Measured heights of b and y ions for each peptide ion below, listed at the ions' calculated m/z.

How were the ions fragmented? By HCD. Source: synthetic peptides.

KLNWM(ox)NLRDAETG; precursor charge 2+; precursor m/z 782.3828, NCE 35
177.087	850	y2
242.186	700	b2
356.229	600	b3
536.790	100	b8^2
542.309	150	b4
594.303	450	b9^2
629.822	200	b10^2
648.295	550	y6
694.343	500	b11^2
744.867	150	b12^2
761.379	450	y7
875.422	999	y8
1022.457	500	y9
1208.536	350	y10
1322.579	500	y11
1435.663	150	y12

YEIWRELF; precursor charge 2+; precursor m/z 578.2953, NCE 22
166.086	380	y1
279.170	80	y2
293.113	849	b2
406.197	130	b3
432.242	130	y6^2
439.214	90	b6^2
495.756	180	b7^2
564.314	110	y4
592.277	40	b4
748.378	50	b5
750.393	509	y5
863.477	999	y6
877.420	190	b6
990.504	370	b7
992.520	130	y7

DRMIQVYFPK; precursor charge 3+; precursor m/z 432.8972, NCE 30
147.113	150	y1
244.166	999	y2
272.135	350	b2
277.652	20	y4^2
322.663	30	b5^2
391.234	280	y3
403.176	559	b3
516.260	649	b4
554.297	310	y4
644.318	390	b5
653.366	400	y5
743.387	70	b6
781.424	30	y6

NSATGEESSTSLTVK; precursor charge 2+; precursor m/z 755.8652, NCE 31
147.113	150	y1
202.082	889	b2
246.181	80	y2
273.119	490	b3
347.229	290	y3
374.167	150	b4
460.313	120	y4
547.345	140	y5
648.393	160	y6
735.425	240	y7
822.457	559	y8
951.499	549	y9
1080.542	190	y10
1137.563	999	y11
1238.611	839	y12
1309.648	220	y13

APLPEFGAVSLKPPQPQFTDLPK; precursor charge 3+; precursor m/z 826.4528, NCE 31
147.113	110	y1
169.097	999	b2
244.166	849	y2
282.181	280	b3
357.250	250	y3
379.234	40	b4
472.277	50	y4
473.256	50	y8^2
508.277	60	b5
585.811	50	y10^2
634.338	859	y11^2
654.372	20	b13^2
655.345	60	b6
698.385	70	y12^2
712.366	60	b7
720.393	60	y6
754.927	10	y13^2
766.927	10	b15^2
783.404	160	b8
798.443	80	y14^2
847.977	60	y15^2
882.472	70	b9
883.496	40	y16^2
912.007	110	y17^2
945.504	370	y8
969.504	30	b10
985.541	110	y18^2
1050.062	50	y19^2
1061.054	10	b20^2
1073.563	20	y9
1082.588	30	b11
1098.589	210	y20^2
1155.131	30	y21^2
1170.615	170	y10
1210.683	20	b12
1267.668	859	y11
1395.763	80	y12
1508.847	20	y13
1595.879	50	y14
1694.948	10	y15

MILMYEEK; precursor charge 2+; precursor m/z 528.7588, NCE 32
147.113	40	y1
245.132	370	b2
276.155	130	y2
358.216	70	b3
405.198	90	y3
568.261	280	y4
699.302	330	y5
812.386	999	y6
925.470	170	y7

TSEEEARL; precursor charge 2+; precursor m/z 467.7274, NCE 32
132.102	50	y1
189.087	380	b2
288.203	100	y2
359.240	370	y3
488.283	430	y4
617.325	799	y5
746.368	999	y6
833.400	500	y7